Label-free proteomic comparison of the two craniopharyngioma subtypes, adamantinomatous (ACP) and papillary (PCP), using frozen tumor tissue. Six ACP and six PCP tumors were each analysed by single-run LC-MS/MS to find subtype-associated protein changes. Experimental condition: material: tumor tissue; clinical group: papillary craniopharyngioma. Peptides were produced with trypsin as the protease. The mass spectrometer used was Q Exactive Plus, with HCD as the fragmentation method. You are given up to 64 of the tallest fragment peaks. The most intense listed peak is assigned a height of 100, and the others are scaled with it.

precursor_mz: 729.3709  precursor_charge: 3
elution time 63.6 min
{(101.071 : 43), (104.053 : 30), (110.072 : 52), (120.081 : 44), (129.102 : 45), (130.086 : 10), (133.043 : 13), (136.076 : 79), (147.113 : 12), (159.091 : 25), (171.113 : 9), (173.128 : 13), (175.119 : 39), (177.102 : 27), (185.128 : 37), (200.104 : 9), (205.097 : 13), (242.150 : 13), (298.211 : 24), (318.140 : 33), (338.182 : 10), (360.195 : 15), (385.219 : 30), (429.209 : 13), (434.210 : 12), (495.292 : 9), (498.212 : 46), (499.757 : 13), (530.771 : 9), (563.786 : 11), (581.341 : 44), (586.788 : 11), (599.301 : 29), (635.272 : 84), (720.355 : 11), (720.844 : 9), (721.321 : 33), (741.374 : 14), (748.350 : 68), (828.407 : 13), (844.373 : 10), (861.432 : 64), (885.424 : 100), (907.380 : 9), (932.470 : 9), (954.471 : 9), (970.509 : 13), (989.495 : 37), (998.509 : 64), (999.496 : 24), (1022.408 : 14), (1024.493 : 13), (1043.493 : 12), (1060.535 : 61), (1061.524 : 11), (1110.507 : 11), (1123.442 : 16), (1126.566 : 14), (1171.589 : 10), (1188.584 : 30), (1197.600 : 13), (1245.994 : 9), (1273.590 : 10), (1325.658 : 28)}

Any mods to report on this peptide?
Yes - carbamidomethylation on C6 and carbamidomethylation on C16.

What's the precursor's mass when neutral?
2185.091 Da, where the mass equals 3 times (m/z − 1.00728).

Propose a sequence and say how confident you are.
RVEPVC[Carbamidomethyl]SGLQAQILHC[Carbamidomethyl]YR
Certainty: almost certain, 99%

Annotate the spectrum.
175.119 y1 +R, 338.182 y2 +Y, 498.212 y3 +C[Carbamidomethyl], 635.272 y4 +H, 318.140 y4^2+, 748.350 y5 +L, 861.432 y6 +I, 989.495 y7 +Q, 1060.535 y8 +A, 530.771 y8^2+, 1188.584 y9 +Q, 385.219 b3 +RVE, 581.341 b5 +PV, 741.374 b6 +C[Carbamidomethyl], 828.407 b7 +S, 885.424 b8 +G, 998.509 b9 +L, 499.757 b9^2+, 1126.566 b10 +Q, 563.786 b10^2+, 1197.600 b11 +A, 599.301 b11^2+, 1325.658 b12 +Q, 120.081 b2-NH3^2+, 434.210 b8-H2O^2+, 970.509 a9, 171.113 internal GL, 200.104 internal QA, 242.150 internal LQ, 101.071 imm(Q), 110.072 imm(H), 133.043 imm(C(cam)), 136.076 imm(Y)

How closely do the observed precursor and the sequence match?
The error is +1.1 ppm, given a calculated m/z of 729.3701.

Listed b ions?
b3, b5, b6, b7, b8, b9, b10, b11 and b12.

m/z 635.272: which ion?
Ion y4 is the peak at m/z 635.272: the last 4 residues (HCYR), charge 1+.